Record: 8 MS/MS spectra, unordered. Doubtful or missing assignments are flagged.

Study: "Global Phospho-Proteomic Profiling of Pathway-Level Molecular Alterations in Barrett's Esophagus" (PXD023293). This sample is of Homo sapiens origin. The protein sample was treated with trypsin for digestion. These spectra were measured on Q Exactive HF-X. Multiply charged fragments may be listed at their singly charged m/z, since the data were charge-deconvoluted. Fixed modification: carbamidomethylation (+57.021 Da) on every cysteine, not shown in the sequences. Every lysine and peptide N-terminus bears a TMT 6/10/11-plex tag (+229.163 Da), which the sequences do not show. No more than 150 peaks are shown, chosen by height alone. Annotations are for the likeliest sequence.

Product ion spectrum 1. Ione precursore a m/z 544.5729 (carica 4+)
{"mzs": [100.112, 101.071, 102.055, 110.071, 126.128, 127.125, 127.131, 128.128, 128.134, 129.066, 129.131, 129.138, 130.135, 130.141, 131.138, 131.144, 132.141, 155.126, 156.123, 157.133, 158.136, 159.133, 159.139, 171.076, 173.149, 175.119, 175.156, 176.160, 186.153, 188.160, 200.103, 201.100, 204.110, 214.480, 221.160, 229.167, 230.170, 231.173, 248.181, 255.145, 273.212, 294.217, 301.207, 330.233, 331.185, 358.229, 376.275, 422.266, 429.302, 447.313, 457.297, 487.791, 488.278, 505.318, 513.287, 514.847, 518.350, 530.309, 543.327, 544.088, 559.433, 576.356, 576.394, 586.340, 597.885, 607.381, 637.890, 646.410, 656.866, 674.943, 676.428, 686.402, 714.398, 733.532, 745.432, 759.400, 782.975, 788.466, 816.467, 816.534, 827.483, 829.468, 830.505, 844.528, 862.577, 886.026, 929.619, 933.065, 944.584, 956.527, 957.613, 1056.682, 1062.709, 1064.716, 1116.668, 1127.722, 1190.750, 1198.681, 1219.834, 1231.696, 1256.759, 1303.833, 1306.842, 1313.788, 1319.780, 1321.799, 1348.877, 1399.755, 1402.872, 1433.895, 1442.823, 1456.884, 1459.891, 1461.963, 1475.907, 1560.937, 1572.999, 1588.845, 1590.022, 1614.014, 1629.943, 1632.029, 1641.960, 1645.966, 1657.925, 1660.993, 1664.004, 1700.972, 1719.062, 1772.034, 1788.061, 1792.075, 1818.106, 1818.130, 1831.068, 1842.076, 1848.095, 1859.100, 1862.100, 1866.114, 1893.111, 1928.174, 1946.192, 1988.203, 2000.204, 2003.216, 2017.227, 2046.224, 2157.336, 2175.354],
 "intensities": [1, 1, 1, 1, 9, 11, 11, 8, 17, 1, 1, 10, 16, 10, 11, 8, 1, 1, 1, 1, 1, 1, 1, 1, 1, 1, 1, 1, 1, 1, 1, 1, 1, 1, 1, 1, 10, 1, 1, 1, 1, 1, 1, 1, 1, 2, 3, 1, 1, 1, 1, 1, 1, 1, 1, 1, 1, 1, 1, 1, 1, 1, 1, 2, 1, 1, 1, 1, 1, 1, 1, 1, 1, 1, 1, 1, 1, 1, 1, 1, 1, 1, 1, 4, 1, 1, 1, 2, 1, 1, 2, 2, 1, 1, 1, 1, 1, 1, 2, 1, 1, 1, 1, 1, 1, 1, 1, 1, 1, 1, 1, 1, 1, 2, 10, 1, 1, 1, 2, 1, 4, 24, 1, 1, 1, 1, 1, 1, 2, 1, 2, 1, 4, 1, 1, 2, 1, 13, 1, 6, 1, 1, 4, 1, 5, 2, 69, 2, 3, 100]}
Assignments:
mz,ion
376.275,y1
447.313,y2
518.350,y3
646.410,y4
1116.668,y8
1231.696,y9
1588.845,y12
294.217,b1²⁺
944.584,b4
530.309,b5²⁺
1657.925,b10
829.468,b10²⁺
429.302,y2-H2O
1198.681,b6-NH3
656.866,b7-NH3²⁺
1399.755,b8-NH3
559.433,a1
1629.943,a10
101.071,Q immonium
102.055,E immonium
230.170,cleaved tag
126.128,tag reporter
127.125,tag reporter
127.131,tag reporter
128.128,tag reporter
128.134,tag reporter
129.131,tag reporter
129.138,tag reporter
130.135,tag reporter
130.141,tag reporter
131.138,tag reporter
131.144,tag reporter
132.141,tag reporter 13C
231.173,cleaved tag 13C
Proposed sequence: KLEDDRNSLQAAK
Confidence in the match: 0.60

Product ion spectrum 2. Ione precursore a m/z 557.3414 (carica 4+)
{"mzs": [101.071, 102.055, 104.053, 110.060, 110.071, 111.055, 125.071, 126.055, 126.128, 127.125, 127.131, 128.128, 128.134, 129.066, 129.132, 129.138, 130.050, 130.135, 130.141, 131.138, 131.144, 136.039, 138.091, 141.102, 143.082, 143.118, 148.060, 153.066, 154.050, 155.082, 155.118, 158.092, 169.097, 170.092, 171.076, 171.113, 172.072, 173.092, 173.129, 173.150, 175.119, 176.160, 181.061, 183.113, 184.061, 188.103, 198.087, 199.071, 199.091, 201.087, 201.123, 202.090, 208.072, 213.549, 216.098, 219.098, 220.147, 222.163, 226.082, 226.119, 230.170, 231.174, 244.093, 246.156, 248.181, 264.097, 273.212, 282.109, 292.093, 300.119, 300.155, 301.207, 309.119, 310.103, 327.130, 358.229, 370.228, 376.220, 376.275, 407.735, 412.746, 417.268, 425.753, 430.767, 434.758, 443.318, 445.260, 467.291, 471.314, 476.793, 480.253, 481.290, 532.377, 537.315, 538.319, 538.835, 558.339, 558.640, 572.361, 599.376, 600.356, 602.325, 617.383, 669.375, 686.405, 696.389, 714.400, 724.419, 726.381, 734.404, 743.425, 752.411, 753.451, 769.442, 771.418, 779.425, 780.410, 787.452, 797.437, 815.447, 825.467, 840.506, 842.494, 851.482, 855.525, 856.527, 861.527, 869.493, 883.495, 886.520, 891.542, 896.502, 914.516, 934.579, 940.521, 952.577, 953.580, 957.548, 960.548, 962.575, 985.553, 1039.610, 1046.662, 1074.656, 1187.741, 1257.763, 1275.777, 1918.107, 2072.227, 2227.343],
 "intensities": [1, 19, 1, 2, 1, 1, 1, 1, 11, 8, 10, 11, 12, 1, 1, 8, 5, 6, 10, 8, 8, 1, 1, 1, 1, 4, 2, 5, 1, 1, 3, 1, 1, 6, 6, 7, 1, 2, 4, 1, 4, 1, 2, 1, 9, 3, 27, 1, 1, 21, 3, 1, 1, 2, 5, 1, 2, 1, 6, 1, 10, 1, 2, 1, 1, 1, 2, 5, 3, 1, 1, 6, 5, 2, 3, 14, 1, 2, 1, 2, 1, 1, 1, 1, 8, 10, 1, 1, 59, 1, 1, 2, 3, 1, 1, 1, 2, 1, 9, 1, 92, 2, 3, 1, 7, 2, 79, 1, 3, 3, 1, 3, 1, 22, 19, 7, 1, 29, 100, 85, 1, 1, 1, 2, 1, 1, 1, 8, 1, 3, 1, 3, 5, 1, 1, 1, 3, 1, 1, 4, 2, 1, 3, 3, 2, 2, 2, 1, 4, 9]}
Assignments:
mz,ion
175.119,y1
532.377,y2
855.525,y5
952.577,y6
476.793,y6²⁺
1039.610,y7
430.767,b4²⁺
481.290,b5²⁺
1074.656,b6
1187.741,b7
158.092,y1-NH3
1046.662,a6
102.055,E immonium
230.170,cleaved tag
126.128,tag reporter
127.125,tag reporter
127.131,tag reporter
128.128,tag reporter
128.134,tag reporter
129.132,tag reporter
129.138,tag reporter
130.135,tag reporter
130.141,tag reporter
131.138,tag reporter
131.144,tag reporter
231.174,cleaved tag 13C
856.527,y5 13C
Proposed sequence: GKSETILSPPPEKR
Confidence in the match: 0.90
Mods: only the fixed ones; Calculated monoisotopic mass: 2225.3352 Da; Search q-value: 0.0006; Source protein: Core histone macro-H2A.2 (MACROH2A2, Q9P0M6)

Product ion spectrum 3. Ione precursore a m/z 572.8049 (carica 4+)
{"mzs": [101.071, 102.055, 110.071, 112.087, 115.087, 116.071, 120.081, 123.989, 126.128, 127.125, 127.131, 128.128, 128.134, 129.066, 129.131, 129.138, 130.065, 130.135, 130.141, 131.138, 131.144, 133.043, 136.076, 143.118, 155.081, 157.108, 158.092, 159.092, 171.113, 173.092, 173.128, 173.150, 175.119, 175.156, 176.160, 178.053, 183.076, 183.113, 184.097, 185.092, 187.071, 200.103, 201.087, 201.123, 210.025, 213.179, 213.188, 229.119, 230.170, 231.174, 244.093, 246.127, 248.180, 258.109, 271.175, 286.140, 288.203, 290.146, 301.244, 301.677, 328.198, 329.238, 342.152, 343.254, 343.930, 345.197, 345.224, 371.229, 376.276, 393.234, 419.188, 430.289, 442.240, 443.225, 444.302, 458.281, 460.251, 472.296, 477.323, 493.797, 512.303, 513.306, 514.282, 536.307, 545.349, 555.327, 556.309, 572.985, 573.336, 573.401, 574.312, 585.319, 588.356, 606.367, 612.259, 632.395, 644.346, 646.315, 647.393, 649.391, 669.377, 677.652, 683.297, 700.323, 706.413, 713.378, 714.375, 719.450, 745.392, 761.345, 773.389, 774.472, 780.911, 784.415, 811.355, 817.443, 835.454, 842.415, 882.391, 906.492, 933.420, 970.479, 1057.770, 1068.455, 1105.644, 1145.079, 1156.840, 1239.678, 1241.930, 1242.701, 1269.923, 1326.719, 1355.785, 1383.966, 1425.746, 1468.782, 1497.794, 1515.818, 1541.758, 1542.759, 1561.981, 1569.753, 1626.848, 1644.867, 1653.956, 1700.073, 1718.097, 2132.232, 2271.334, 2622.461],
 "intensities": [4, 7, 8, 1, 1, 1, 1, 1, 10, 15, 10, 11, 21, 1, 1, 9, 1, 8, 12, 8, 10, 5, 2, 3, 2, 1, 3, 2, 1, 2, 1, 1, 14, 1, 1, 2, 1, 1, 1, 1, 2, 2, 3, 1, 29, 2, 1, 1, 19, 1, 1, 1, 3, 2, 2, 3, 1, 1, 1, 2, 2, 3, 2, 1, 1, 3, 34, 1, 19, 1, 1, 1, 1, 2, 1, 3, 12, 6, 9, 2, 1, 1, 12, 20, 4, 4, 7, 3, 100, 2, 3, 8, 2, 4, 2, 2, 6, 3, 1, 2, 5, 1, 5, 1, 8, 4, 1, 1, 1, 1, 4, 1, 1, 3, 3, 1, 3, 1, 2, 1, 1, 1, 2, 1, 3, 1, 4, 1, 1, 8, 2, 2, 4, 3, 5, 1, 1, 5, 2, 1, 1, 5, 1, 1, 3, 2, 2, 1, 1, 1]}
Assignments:
mz,ion
376.276,y1
477.323,y2
606.367,y3
719.450,y4
1105.644,y7
1242.701,y8
1355.785,y9
1515.818,y10
1644.867,y11
345.197,b1
458.281,b2
644.346,b4
773.389,b5
933.420,b6
1569.753,b11
588.356,y3-H2O
1497.794,y10-H2O
1626.848,y11-H2O
430.289,a2
745.392,a5
1541.758,a11
102.055,E immonium
110.071,H immonium
112.087,R-NH3 immonium
133.043,C(cam) immonium
230.170,cleaved tag
126.128,tag reporter
127.125,tag reporter
127.131,tag reporter
128.128,tag reporter
128.134,tag reporter
129.131,tag reporter
129.138,tag reporter
130.135,tag reporter
130.141,tag reporter
131.138,tag reporter
131.144,tag reporter
231.174,cleaved tag 13C
1542.759,a11 13C
Proposed sequence: DLDAECLHRTELETK
Confidence in the match: 0.99
Mods: only the fixed ones; Calculated monoisotopic mass: 2287.1884 Da; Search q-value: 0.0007; Source protein: Keratin, type II cytoskeletal 80 (KRT80, Q6KB66)

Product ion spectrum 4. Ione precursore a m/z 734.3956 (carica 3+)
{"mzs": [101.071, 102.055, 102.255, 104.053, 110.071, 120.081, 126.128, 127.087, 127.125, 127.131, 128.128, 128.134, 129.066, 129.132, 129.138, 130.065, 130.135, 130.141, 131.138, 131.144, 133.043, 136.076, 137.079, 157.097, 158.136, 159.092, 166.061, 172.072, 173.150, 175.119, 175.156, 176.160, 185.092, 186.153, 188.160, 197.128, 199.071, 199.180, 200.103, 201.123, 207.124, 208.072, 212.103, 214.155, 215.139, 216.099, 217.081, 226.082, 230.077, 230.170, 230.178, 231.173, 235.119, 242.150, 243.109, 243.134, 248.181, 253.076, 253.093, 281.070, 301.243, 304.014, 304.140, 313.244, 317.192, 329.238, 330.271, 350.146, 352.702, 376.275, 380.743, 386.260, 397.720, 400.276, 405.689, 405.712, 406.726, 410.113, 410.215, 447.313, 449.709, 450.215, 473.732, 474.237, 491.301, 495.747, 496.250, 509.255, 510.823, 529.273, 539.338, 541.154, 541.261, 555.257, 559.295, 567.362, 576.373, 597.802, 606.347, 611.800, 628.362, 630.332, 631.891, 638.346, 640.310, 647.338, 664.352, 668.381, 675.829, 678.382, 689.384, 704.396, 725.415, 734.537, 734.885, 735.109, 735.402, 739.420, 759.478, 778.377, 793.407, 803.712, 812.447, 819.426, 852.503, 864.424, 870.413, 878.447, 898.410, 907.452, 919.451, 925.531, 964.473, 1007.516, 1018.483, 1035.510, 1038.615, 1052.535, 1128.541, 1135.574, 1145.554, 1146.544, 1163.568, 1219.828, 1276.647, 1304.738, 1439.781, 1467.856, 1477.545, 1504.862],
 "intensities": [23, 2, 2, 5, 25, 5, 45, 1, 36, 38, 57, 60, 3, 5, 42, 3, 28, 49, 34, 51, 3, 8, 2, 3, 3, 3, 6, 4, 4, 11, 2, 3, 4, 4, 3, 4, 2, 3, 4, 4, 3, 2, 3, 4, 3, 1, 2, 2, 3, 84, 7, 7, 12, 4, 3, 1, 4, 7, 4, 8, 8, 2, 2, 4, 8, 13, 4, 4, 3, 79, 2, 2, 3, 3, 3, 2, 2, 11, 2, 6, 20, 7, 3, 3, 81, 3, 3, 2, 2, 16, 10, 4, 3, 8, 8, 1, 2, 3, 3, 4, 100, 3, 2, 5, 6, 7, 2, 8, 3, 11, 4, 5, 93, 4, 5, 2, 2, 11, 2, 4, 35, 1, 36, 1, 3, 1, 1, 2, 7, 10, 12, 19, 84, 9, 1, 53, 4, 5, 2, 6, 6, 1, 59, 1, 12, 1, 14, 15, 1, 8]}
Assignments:
mz,ion
376.275,y1
491.301,y2
628.362,y3
725.415,y4
812.447,y5
406.726,y5²⁺
925.531,y6
1038.615,y7
329.238,b1
678.382,b3
793.407,b4
907.452,b5
964.473,b6
1035.510,b7
1163.568,b8
1276.647,b9
397.720,y5-H2O²⁺
1018.483,b7-NH3
1145.554,b8-H2O
301.243,a1
1007.516,a7
1135.574,a8
129.066,int. GA
157.097,int. SP-CO
172.072,int. NG
185.092,int. SP
200.103,int. AQ
201.123,int. IS
207.124,int. PH-CO
214.155,int. QI-CO
230.077,int. DN
235.119,int. PH
242.150,int. QI
243.109,int. NGA
253.093,int. HD
350.146,int. PHD
101.071,Q immonium
110.071,H immonium
136.076,Y immonium
159.092,W immonium
230.170,cleaved tag
126.128,tag reporter
127.125,tag reporter
127.131,tag reporter
128.128,tag reporter
128.134,tag reporter
129.132,tag reporter
129.138,tag reporter
130.135,tag reporter
130.141,tag reporter
131.138,tag reporter
131.144,tag reporter
137.079,Y immonium 13C
231.173,cleaved tag 13C
Proposed sequence: VYWDNGAQIISPHDK
Confidence in the match: 0.99
Mods: only the fixed ones; Calculated monoisotopic mass: 2200.1682 Da; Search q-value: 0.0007; Source protein: Phosphopentomutase (PGM2, Q96G03)

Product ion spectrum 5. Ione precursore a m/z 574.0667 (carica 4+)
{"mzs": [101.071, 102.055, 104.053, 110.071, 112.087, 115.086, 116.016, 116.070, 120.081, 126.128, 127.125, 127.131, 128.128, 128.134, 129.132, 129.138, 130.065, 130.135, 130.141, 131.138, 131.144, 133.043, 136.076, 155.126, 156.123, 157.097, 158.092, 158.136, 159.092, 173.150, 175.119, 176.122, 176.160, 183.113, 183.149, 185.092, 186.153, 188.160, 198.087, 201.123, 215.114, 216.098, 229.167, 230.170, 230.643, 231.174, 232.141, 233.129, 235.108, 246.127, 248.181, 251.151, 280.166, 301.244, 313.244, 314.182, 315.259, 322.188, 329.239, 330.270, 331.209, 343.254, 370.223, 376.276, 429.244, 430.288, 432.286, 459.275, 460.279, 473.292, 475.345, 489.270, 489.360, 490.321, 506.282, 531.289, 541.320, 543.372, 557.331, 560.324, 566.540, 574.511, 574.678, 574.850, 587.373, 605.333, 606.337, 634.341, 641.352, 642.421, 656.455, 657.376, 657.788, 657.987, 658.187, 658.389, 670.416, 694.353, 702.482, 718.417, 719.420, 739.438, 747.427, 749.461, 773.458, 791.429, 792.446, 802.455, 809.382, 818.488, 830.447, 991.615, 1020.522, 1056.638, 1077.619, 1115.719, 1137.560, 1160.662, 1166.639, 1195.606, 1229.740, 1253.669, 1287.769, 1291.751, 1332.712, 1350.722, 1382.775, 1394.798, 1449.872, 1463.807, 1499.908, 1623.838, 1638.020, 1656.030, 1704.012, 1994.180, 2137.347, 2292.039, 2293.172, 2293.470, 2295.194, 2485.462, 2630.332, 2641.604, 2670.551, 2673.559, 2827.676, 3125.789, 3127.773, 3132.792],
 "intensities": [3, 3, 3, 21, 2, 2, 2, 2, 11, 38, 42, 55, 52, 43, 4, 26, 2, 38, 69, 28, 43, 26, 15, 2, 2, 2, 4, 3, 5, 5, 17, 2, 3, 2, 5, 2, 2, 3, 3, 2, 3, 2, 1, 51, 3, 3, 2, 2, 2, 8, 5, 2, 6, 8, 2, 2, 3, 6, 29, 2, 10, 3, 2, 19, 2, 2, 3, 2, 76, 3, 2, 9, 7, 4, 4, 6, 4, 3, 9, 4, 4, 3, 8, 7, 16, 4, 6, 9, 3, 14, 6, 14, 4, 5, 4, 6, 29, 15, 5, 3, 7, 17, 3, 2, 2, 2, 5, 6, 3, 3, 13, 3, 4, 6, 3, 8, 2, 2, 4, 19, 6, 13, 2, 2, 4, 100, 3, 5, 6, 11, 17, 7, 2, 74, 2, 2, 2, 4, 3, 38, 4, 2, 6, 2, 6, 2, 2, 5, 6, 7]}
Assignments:
mz,ion
175.119,y1
232.141,y2
331.209,y3
531.289,y5
694.353,y6
809.382,y7
1166.639,y8
1253.669,y9
1350.722,y10
1463.807,y11
1623.838,y12
329.239,b1
460.279,b2
557.331,b3
670.416,b4
830.447,b5
158.092,y1-NH3
215.114,y2-NH3
314.182,y3-NH3
1332.712,y10-H2O
301.244,a1
432.286,a2
642.421,a4
802.455,a5
560.324,int. SKD
657.376,int. PSKD
102.055,E immonium
104.053,M immonium
112.087,R-NH3 immonium
133.043,C(cam) immonium
136.076,Y immonium
230.170,cleaved tag
126.128,tag reporter
127.125,tag reporter
127.131,tag reporter
128.128,tag reporter
128.134,tag reporter
129.132,tag reporter
129.138,tag reporter
130.135,tag reporter
130.141,tag reporter
131.138,tag reporter
131.144,tag reporter
176.122,y1 13C
231.174,cleaved tag 13C
Proposed sequence: VMPICLPSKDYAEVGR
Confidence in the match: 0.99
Mods: only the fixed ones; Calculated monoisotopic mass: 2292.2376 Da; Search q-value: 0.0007; Source protein: Haptoglobin (HP, P00738)

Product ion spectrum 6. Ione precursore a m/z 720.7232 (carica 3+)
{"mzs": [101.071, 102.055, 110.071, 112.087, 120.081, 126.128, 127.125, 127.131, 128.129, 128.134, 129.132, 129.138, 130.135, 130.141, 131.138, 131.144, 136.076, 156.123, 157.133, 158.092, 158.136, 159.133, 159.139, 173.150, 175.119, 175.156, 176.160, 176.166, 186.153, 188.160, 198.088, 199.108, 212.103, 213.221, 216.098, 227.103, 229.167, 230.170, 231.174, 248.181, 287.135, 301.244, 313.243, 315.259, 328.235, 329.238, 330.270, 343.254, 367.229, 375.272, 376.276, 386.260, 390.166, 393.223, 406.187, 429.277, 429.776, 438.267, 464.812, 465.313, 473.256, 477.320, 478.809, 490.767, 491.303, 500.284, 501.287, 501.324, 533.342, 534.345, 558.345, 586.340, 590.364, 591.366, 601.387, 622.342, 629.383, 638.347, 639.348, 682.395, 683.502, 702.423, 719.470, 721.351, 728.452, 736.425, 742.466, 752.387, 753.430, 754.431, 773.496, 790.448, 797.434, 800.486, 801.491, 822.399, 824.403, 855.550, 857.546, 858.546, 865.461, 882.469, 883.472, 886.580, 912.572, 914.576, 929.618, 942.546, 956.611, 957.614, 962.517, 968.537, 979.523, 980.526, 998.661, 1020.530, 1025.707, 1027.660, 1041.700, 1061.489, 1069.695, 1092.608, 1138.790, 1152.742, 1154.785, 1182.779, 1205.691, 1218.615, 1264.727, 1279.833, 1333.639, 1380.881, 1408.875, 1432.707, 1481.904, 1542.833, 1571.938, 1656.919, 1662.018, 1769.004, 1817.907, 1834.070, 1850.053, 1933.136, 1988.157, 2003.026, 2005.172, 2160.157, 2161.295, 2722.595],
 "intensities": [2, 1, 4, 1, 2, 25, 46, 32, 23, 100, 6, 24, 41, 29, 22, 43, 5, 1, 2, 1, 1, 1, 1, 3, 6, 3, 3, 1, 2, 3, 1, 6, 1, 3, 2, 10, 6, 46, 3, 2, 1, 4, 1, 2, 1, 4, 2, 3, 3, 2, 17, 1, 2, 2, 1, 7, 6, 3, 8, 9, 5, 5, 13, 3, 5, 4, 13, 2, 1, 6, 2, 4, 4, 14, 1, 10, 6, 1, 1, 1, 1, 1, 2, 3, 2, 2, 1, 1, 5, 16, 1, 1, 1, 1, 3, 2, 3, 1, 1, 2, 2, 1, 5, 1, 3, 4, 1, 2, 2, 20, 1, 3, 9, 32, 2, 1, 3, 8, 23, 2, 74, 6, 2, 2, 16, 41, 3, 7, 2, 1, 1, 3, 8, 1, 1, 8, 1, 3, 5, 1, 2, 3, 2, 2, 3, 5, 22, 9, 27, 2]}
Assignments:
mz,ion
175.119,y1
406.187,y3
1218.615,y7
1333.639,y8
1432.707,y9
1817.907,y13
343.254,b1
501.324,b3
629.383,b4
728.452,b5
942.546,b7
158.092,y1-NH3
315.259,a1
601.387,a4
2160.157,precursor
101.071,Q immonium
102.055,E immonium
112.087,R-NH3 immonium
136.076,Y immonium
230.170,cleaved tag
126.128,tag reporter
127.125,tag reporter
127.131,tag reporter
128.129,tag reporter
128.134,tag reporter
129.132,tag reporter
129.138,tag reporter
130.135,tag reporter
130.141,tag reporter
131.138,tag reporter
131.144,tag reporter
231.174,cleaved tag 13C
Proposed sequence: ISAQVVDYYKEACR
Confidence in the match: 0.90
Mods: only the fixed ones; Calculated monoisotopic mass: 2159.1451 Da; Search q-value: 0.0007; Source protein: Tyrosine-protein phosphatase non-receptor type 23 (PTPN23, Q9H3S7)

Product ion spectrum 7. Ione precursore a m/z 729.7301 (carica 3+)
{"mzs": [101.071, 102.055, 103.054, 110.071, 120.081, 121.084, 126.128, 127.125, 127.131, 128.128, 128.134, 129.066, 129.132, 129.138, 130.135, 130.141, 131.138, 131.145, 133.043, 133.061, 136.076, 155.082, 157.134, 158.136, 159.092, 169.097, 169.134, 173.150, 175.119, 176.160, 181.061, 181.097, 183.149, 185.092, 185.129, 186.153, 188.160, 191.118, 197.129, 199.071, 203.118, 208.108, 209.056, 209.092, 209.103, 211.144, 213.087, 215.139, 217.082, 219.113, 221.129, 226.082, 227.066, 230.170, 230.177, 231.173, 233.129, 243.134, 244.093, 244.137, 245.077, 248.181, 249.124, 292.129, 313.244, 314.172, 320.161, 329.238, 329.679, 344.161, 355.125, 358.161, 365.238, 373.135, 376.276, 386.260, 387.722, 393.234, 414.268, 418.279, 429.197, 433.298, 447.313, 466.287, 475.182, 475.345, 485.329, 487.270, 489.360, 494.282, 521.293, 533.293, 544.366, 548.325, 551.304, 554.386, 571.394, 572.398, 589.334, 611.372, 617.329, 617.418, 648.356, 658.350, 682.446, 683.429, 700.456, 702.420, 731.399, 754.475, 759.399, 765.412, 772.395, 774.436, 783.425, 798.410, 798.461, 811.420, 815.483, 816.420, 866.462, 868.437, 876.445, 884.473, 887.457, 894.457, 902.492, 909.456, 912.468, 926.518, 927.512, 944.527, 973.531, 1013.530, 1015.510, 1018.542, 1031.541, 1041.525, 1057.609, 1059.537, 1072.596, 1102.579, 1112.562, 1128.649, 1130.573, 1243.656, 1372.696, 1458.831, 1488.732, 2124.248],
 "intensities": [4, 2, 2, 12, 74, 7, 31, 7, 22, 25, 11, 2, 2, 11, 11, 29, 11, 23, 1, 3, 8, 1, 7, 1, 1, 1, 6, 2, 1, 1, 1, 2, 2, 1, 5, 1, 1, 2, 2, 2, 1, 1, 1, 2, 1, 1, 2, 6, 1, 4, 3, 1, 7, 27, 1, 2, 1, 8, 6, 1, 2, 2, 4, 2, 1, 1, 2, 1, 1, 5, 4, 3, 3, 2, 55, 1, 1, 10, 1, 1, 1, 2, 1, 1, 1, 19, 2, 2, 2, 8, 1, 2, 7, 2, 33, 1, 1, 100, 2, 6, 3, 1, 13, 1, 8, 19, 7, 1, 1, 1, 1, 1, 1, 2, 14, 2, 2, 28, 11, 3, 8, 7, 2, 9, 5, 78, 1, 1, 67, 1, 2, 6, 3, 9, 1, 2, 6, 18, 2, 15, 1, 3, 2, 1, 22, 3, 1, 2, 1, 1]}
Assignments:
mz,ion
376.276,y1
475.345,y2
572.398,y3
700.456,y4
815.483,y5
944.527,y6
1057.609,y7
1128.649,y8
393.234,b1
494.282,b2
551.304,b3
648.356,b4
811.420,b5
912.468,b6
1059.537,b7
1130.573,b8
1243.656,b9
1372.696,b10
554.386,y3-H2O
682.446,y4-H2O
683.429,y4-NH3
798.461,y5-NH3
926.518,y6-H2O
533.293,b3-H2O
894.457,b6-H2O
1041.525,b7-H2O
1112.562,b8-H2O
365.238,a1
466.287,a2
783.425,a5
884.473,a6
1031.541,a7
1102.579,a8
155.082,int. GP
157.134,int. AL-CO
169.134,int. PV-CO
185.129,int. AL
191.118,int. FA-CO
197.129,int. PV
215.139,int. LE-CO
217.082,int. ED-CO
219.113,int. FA
221.129,int. TF-CO
227.066,int. ED-H2O
243.134,int. LE
244.093,int. DQ
245.077,int. ED
249.124,int. TF
314.172,int. ALE
320.161,int. TFA
355.125,int. EDQ-H2O
358.161,int. LED
373.135,int. EDQ
429.197,int. ALED
101.071,Q immonium
102.055,E immonium
120.081,F immonium
136.076,Y immonium
230.170,cleaved tag
126.128,tag reporter
127.125,tag reporter
127.131,tag reporter
128.128,tag reporter
128.134,tag reporter
129.132,tag reporter
129.138,tag reporter
130.135,tag reporter
130.141,tag reporter
131.138,tag reporter
131.145,tag reporter
121.084,F immonium 13C
158.136,int. AL-CO 13C
231.173,cleaved tag 13C
244.137,int. LE 13C
Proposed sequence: YTGPYTFALEDQPVK
Confidence in the match: 0.99
Mods: only the fixed ones; Calculated monoisotopic mass: 2186.1665 Da; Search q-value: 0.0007; Source protein: Desmoglein-3 (DSG3, P32926)

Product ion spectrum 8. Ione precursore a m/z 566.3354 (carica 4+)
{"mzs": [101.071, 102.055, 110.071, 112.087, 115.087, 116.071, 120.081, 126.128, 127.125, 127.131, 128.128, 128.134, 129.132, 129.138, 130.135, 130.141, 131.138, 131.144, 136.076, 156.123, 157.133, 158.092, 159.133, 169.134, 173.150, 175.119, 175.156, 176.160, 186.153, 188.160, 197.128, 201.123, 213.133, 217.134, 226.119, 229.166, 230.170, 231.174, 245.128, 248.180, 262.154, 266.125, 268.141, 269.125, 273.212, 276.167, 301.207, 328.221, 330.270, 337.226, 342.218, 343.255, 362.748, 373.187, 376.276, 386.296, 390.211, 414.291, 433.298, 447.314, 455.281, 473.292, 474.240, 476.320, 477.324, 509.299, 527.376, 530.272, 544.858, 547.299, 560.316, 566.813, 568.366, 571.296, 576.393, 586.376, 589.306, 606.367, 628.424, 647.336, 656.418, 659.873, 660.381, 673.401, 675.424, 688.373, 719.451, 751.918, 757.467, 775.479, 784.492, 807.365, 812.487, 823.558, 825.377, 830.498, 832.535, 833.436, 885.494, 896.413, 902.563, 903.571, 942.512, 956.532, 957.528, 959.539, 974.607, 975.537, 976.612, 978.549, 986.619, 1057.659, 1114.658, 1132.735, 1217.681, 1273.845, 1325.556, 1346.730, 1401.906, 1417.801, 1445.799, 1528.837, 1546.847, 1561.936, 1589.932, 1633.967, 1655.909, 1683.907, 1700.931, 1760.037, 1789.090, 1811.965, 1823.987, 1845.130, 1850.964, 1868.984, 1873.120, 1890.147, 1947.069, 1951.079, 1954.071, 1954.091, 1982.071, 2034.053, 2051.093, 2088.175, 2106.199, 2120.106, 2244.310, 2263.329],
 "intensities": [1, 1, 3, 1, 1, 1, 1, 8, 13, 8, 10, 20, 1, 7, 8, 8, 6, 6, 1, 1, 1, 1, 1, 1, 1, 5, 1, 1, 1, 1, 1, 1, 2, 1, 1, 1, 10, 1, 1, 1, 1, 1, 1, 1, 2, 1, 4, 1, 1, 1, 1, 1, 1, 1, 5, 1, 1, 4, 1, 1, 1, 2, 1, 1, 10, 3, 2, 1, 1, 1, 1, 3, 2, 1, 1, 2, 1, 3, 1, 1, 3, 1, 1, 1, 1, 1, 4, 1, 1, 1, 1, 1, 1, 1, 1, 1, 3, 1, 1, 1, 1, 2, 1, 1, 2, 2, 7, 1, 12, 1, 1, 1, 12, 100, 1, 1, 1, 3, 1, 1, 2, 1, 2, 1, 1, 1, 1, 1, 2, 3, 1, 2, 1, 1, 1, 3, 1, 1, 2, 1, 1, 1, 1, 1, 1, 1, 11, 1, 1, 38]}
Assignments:
mz,ion
175.119,y1
262.154,y2
390.211,y3
560.316,y5
673.401,y6
833.436,y7
1789.090,y11
474.240,b2
1589.932,b7
1760.037,b9
1873.120,b10
2088.175,b12
158.092,y1-NH3
245.128,y2-NH3
373.187,y3-NH3
586.376,b4-NH3²⁺
1561.936,a7
1845.130,a10
101.071,Q immonium
102.055,E immonium
112.087,R-NH3 immonium
230.170,cleaved tag
126.128,tag reporter
127.125,tag reporter
127.131,tag reporter
128.128,tag reporter
128.134,tag reporter
129.132,tag reporter
129.138,tag reporter
130.135,tag reporter
130.141,tag reporter
131.138,tag reporter
131.144,tag reporter
231.174,cleaved tag 13C
Proposed sequence: EDKKLQCLGLQSR
Confidence in the match: 0.90
Mods: only the fixed ones; Calculated monoisotopic mass: 2261.3134 Da; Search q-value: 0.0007; Source protein: Proteasomal ATPase-associated factor 1 (PAAF1, Q9BRP4)